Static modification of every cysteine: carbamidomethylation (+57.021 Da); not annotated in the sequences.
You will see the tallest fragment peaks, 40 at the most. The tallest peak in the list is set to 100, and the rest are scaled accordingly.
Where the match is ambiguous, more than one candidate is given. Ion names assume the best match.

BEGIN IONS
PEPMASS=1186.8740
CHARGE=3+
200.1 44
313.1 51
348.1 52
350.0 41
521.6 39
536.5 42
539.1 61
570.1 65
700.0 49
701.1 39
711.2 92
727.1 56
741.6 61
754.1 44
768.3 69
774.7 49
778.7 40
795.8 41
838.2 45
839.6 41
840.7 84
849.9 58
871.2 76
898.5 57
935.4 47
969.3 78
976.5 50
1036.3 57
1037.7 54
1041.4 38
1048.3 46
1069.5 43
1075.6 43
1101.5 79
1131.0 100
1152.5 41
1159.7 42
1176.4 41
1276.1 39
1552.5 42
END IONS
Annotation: 1152.5 y9, 741.6 y12++ +LES, 1552.5 y13 +A, 711.2 b7
Best match: IQGHSTSNVCTFAQYGAIAALESSQDCVEQMR [60%]
Measured neutral mass: 3557.600 Da

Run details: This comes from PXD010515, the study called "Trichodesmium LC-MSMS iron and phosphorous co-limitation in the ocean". Organism of origin: Trichodesmium erythraeum IMS101. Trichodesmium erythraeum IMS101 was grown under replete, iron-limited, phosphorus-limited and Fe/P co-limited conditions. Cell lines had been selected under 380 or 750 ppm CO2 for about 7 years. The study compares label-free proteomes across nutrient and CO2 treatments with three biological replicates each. Peptides were produced with trypsin as the protease. Mass spectrometer: Orbitrap Fusion. Fragments were measured at unit resolution, so match them within 0.5 m/z.